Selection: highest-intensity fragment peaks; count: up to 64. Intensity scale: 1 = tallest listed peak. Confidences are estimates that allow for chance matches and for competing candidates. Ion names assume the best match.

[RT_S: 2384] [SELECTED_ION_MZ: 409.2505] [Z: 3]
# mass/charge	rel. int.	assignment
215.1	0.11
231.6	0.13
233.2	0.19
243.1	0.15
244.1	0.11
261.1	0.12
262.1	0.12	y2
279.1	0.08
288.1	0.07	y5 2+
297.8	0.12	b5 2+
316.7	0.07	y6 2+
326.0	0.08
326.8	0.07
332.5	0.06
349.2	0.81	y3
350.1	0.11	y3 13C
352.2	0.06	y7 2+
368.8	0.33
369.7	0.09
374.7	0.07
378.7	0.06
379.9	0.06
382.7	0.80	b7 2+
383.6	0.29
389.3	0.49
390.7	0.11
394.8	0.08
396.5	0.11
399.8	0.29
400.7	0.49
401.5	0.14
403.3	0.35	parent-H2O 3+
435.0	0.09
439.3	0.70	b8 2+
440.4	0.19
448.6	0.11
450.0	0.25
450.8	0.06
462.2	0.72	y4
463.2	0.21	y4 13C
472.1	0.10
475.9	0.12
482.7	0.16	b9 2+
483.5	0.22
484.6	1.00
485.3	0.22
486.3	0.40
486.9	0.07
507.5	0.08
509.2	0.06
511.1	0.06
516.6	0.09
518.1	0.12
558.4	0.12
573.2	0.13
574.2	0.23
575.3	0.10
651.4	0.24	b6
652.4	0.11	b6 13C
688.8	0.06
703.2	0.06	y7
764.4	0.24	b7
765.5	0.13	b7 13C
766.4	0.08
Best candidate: [Carbamidomethyl]-LRPVAGLLSSR (55%)
Measured neutral mass: 1224.730 Da

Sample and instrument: Experimental condition: material: liver. Proteins were digested with trypsin. Fragmentation mode: CID. The fragment scans are low resolution (about ±0.5 m/z).